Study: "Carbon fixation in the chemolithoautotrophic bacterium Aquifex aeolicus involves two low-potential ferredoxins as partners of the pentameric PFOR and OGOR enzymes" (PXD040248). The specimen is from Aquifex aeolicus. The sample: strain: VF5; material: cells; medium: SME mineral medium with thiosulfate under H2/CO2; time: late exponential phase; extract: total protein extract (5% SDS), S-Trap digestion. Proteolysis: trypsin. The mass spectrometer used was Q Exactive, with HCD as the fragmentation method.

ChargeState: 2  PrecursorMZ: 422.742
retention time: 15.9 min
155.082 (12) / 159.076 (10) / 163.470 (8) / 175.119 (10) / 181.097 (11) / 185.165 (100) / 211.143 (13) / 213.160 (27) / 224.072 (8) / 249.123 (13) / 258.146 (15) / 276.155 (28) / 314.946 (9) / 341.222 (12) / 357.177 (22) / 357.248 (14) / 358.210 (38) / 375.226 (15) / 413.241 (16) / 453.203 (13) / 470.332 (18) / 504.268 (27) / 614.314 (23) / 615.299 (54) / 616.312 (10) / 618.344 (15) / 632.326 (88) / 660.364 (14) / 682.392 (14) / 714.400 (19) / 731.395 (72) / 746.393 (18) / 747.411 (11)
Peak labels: 276.16 y2 | 375.23 y3 | 504.27 y4 | 632.33 y5 | 731.40 y6 | 213.16 b2 | 341.22 b3 | 258.15 y2-H2O | 614.31 y5-H2O | 615.30 y5-NH3 | 185.17 a2 | 357.18 internal-VQE
Proposed sequence: IVQEVEK (confident)
Formula: C37H65N9O13
Calculated monoisotopic mass: 843.4702 Da
Explained intensity: 62%
Bond coverage: 5 of 6
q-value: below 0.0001
From protein: Enolase-phosphatase E1 (mtnC, O67786)
Residues whose order the peaks leave open: E6-K7